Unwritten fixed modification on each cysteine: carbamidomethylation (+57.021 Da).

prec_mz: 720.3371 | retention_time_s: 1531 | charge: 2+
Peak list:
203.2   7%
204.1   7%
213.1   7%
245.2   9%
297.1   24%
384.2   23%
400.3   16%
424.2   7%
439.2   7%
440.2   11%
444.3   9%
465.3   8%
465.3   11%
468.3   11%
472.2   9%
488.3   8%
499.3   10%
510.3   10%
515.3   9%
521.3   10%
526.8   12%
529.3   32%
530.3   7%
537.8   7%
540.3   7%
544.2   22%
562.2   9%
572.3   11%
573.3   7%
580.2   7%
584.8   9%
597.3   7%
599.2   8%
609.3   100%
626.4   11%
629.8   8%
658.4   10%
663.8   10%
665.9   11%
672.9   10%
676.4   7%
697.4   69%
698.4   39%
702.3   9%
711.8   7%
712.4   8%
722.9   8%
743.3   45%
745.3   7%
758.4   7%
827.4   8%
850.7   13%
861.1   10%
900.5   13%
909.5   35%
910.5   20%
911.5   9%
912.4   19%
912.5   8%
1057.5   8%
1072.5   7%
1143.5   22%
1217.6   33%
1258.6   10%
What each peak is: 609.3 b6-NH3; 697.4 b7; 743.3 y6; 698.4 b7+i; 909.5 b9; 529.3 b5; 297.1 y2; 384.2 y3; 1143.5 b11; 910.5 b9+i; 400.3 b4; 572.3 b11^2; 626.4 b6; 1258.6 b12; 629.8 b12^2; 530.3 b5+i
Potential peptides:
  KLSAEPAPDFSDY - 99%
Elemental formula: C65H94N14O23; Share of listed intensity explained: 50%; Bonds covered: 8 of 12; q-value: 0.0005; Species: Homo sapiens; Observed mass: 1438.660 Da; Order not shown by the fragments: K1-A4, P8-D9

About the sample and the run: Species of origin: Homo sapiens. Sample conditions: material: neural retina; clinical group: healthy (no visual impairment). Digestion of the proteins employed chymotrypsin. The instrument used was timsTOF Pro 2. The fragment scans are low resolution (about ±0.5 m/z).